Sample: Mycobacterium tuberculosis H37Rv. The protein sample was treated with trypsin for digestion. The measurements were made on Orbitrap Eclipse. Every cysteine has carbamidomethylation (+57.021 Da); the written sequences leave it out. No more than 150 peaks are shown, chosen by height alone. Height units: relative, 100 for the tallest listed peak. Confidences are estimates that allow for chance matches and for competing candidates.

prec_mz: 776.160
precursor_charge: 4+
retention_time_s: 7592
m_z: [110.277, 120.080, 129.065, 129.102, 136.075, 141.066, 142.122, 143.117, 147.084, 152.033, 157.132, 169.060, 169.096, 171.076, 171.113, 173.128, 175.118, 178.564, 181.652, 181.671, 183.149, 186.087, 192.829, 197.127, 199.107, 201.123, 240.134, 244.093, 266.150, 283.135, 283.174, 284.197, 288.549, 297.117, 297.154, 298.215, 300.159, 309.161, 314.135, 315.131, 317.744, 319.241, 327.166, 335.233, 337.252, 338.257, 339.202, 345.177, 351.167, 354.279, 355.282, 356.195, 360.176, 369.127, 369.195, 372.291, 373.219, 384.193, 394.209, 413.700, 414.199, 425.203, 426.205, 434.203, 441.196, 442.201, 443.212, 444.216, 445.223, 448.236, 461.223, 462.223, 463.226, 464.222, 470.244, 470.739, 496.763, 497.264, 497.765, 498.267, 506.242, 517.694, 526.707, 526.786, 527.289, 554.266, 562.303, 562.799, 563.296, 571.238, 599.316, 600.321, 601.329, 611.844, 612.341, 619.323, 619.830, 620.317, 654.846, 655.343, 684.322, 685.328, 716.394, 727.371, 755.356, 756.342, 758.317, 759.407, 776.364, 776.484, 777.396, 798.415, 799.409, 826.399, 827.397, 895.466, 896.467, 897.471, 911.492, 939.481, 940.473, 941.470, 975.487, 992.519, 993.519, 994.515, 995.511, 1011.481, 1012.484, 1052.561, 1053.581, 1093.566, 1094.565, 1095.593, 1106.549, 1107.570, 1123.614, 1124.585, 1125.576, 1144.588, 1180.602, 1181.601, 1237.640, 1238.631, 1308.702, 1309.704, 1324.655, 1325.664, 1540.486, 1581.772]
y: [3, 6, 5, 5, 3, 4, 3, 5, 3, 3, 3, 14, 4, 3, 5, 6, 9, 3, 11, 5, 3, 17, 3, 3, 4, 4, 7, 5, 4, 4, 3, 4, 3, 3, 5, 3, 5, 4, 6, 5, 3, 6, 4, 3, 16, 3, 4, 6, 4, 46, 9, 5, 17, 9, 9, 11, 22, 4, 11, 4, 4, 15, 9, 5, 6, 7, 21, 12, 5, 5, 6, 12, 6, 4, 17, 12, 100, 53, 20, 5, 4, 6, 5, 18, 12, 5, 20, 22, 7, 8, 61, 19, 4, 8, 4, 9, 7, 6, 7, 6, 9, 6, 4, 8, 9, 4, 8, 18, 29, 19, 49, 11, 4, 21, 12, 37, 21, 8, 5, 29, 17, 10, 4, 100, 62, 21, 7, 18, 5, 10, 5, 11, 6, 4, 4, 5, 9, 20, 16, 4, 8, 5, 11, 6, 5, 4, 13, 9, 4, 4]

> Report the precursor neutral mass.
By the relation M = (m/z − 1.00728) × 4, M is 3100.611 Da.

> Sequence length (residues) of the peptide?
It contains 31 residues.

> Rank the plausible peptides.
GQPTDQELAALIAVLGSISGSTPPAQPEPTR
P(correct): 0.99
Other contenders: n/a

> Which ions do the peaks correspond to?
y1	175.118
y3	373.219
y5	599.316
y5(2+)	300.159
y6	727.371
y7	798.415
y8	895.466
y8(2+)	448.236
y9	992.519
y9(2+)	496.763
y10	1093.566
y11	1180.602
y12(2+)	619.323
y13	1324.655
y16	1581.772
b2	186.087
b3	283.135
b4	384.193
b10	1011.481
b12	1237.640
b13	1308.702
y3-17	356.195
y9-17	975.487
b2-17	169.060
b11-18	1106.549
internal AV-28	143.117
internal PA	169.096
internal AV	171.113
internal SI-28	173.128
internal PT	199.107
internal SI	201.123
internal DQ	244.093
internal PPA	266.150
internal IAV	284.197
internal PAQ	297.154
internal ALI	298.215
internal PTD	314.135
internal QPT	327.166
internal GSIS	345.177
internal PPAQ	394.209
internal PEPT	425.203
internal PTDQE	571.238
internal PTDQEL	684.322
internal PEPT iso1	426.205
y9(2+) iso1	497.264
y9(2+) iso2	497.765
y9(2+) iso3	498.267
y5 iso1	600.321
y5 iso2	601.329
y12(2+) iso1	619.830
internal PTDQEL iso1	685.328
y8 iso1	896.467
y8 iso2	897.471
y9 iso1	993.519
y9 iso2	994.515
y9 iso3	995.511
b10 iso1	1012.484
y10 iso1	1094.565
y11 iso1	1181.601
b13 iso1	1309.704
y13 iso1	1325.664

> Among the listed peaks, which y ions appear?
y1, y3, y5, y6, y7, y8, y9, y10, y11, y12, y13 and y16.

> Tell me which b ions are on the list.
b2, b3, b4, b10, b12 and b13.